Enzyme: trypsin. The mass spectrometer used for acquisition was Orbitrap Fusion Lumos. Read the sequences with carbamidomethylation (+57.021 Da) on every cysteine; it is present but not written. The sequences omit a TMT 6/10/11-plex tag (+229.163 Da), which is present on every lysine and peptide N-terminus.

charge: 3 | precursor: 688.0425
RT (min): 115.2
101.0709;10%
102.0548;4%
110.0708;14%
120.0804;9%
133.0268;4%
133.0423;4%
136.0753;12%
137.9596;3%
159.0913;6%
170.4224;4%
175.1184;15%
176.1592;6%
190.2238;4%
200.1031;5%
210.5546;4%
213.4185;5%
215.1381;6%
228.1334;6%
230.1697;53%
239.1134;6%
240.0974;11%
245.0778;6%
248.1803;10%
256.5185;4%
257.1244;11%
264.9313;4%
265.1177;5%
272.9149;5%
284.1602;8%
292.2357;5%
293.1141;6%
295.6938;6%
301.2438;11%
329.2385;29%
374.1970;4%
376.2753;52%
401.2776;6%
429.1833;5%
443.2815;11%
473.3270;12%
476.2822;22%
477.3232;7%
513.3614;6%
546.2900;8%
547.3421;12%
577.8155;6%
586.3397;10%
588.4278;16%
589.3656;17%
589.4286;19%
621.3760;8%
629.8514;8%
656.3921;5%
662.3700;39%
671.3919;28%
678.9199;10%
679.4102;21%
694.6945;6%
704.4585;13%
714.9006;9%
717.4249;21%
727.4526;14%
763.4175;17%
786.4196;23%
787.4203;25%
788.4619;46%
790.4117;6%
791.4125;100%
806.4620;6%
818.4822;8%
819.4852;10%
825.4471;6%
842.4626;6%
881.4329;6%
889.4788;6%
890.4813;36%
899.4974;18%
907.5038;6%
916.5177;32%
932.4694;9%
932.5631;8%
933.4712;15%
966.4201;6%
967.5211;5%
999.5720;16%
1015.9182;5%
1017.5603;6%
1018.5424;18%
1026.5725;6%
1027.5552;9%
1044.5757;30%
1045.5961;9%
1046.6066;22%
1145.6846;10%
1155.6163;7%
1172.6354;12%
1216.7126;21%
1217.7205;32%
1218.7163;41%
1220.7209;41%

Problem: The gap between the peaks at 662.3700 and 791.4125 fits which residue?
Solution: The gap amounts to 129.0425; the matching residue is glutamate (E) at residue mass 129.0426.

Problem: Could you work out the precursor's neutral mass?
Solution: Subtract 1.00728 from the m/z and multiply the result by 3: 2061.106 Da.

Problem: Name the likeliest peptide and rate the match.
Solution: VFADEVQQQAQLSTIR
Conf.: 99%

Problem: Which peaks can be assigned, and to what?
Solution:
  175.1184 y(1)
  476.2822 y(4)
  589.3656 y(5)
  717.4249 y(6)
  788.4619 y(7)
  916.5177 y(8)
  1044.5757 y(9)
  1172.6354 y(10)
  329.2385 b(1)
  547.3421 b(3)
  662.3700 b(4)
  791.4125 b(5)
  890.4813 b(6)
  1018.5424 b(7)
  899.4974 y(8)-NH3
  1026.5725 y(9)-H2O
  1027.5552 y(9)-NH3
  1155.6163 y(10)-NH3
  577.8155 y(10)-H2O++
  301.2438 a(1)
  763.4175 a(5)
  101.0709 immonium Q
  102.0548 immonium E
  120.0804 immonium F
  230.1697 intact tag

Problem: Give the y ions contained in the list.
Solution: y1, y4, y5, y6, y7, y8, y9 and y10.